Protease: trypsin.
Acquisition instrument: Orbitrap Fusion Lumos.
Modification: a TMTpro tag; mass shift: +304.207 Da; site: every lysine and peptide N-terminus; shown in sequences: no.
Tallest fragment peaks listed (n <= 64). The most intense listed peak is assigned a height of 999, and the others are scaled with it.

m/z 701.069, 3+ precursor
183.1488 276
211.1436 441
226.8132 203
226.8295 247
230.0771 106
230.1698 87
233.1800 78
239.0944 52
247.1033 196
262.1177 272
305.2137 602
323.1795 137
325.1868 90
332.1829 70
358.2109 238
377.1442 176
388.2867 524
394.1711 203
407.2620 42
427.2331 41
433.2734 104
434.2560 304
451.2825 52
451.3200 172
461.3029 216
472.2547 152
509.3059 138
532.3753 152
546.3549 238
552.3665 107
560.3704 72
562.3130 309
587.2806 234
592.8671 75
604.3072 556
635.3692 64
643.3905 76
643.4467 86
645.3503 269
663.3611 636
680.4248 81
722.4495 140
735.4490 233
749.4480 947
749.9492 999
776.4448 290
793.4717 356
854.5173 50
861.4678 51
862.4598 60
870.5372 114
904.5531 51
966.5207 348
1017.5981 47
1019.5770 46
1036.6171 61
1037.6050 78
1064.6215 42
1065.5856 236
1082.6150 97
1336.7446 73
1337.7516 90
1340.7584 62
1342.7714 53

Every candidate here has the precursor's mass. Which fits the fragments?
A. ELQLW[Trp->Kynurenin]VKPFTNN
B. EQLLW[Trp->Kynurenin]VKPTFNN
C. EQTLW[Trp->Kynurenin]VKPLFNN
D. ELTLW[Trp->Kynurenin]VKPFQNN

C = EQTLW[Trp->Kynurenin]VKPLFNN. In terms of matched b and y ions, the counts are 2 for A, 5 for B, 12 for C and 2 for D.

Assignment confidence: 90%
Marked peaks: 230.08 y2-NH3 | 247.10 y2 | 305.21 intact tag | 358.21 internal PLF | 377.14 y3-NH3 | 394.17 y3 | 434.26 b1 | 472.25 internal PLFN | 562.31 b2 | 587.28 y5-NH3 | 604.31 y5 | 635.37 a3 | 643.45 internal KPL | 645.35 b3-H2O | 663.36 b3 | 722.45 internal W[Trp->Kynurenin]VK | 749.45 b7++ | 749.95 b7++ M+1 | 776.44 b4 | 854.52 b9++ | 966.52 b5 | 1019.58 y6-NH3 | 1036.62 y6 | 1065.59 b6